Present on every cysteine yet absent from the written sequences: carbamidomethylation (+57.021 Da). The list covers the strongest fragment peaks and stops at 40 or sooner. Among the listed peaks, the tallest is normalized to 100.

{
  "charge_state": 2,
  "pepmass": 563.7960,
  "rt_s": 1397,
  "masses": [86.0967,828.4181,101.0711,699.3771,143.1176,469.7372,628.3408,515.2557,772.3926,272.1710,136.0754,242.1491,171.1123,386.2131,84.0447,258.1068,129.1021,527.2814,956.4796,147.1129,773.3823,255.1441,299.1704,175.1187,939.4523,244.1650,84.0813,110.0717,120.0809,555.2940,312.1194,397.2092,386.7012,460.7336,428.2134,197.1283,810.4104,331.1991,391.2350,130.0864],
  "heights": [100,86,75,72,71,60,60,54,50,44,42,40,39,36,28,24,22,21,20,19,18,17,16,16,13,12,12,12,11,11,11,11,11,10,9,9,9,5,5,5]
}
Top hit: GLQEALENPR 99%
Chemical formula: C47H79N15O17
Theoretical neutral mass: 1125.5778 Da
Backbone bonds with an ion: 8 of 9
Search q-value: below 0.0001
Protein: Sulfide:quinone oxidoreductase, mitochondrial (NEZAVI_LOCUS10604, A0A9P0HGR7)
Organism: Nezara viridula
Peak annotations: y1 (175.12), y2 (272.17), y3 (386.21), y4 (515.26), y5 (628.34), y6 (699.38), y7 (828.42), y8 (956.48), b2 (171.11), b3 (299.17), b4 (428.21), y2-NH3 (255.14), y7-H2O (810.41), y8-NH3 (939.45), y8-H2O++ (469.74), a2 (143.12), int LQ (242.15), int QE (258.11), immonium E-H2O (84.04), immonium L/I (86.10), immonium Q (101.07)

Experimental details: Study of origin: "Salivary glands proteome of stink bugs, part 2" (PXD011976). Taxon: Nezara viridula. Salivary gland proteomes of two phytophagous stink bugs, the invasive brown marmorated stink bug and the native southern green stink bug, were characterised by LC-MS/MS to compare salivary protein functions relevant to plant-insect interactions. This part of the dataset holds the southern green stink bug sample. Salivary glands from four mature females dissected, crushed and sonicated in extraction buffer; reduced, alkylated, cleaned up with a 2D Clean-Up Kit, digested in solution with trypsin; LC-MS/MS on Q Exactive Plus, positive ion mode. Experimental condition: material: salivary glands; sex and stage: mature female; extract: soluble protein extract, trypsin digest. The protease used was trypsin. The instrument used was Q Exactive Plus.